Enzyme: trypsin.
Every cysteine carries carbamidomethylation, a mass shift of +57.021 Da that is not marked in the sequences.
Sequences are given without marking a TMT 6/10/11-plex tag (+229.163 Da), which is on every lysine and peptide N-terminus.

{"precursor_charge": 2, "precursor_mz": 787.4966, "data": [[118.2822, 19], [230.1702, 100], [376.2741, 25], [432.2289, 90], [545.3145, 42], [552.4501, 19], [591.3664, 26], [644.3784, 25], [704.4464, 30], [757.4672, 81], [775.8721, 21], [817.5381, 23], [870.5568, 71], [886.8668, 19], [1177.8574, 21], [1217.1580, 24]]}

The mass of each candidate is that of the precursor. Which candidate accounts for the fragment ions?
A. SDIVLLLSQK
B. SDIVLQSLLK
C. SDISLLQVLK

A: SDIVLLLSQK.

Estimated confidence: confident
Annotation:
tag ion	230.1702
b2	432.2289
b5	757.4672
b6	870.5568
b3	545.3145
y4	704.4464
y3	591.3664
b4	644.3784
y1	376.2741
y5	817.5381